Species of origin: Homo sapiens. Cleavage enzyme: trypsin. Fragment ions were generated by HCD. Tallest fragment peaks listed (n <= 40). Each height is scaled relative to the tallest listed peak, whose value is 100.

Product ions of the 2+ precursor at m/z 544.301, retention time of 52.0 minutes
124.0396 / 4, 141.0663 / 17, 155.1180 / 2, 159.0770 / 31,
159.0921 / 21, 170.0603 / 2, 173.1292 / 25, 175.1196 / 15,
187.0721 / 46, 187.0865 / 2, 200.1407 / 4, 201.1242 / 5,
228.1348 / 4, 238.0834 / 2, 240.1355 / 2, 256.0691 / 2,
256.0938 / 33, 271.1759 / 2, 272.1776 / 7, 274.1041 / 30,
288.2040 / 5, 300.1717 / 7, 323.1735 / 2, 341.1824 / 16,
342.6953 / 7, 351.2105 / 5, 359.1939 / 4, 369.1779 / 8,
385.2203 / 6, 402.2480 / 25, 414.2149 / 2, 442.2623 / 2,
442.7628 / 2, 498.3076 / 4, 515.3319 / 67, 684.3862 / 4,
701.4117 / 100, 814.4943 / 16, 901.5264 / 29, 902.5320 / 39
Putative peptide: GESLWLNLR
ID confidence: almost certain
Alternative assignments: none in contention
Elemental formula: C49H78N14O14 | Theoretical neutral mass: 1086.5822 Da | From protein: E3 ubiquitin-protein ligase MYLIP (MYLIP, Q8WY64) | Neutral mass: 1086.587 Da
Ions assigned:
701.4117	y5
515.3319	y4
187.0721	b2
256.0938	b3-H2O
159.0770	a2
274.1041	b3
901.5264	y7
402.2480	y3
173.1292	int. SL-CO
159.0921	imm W
814.4943	y6
175.1196	y1
369.1779	b4-H2O
300.1717	int. LW
342.6953	y5-NH3++
272.1776	int. LW-CO
385.2203	y3-NH3
201.1242	int. SL
288.2040	y2
351.2105	y5++
684.3862	y5-NH3
200.1407	int. LN-CO
498.3076	y4-NH3
228.1348	int. LN
414.2149	int. WLN
442.7628	y7-H2O++ isotope
271.1759	y2-NH3
442.2623	y7-H2O++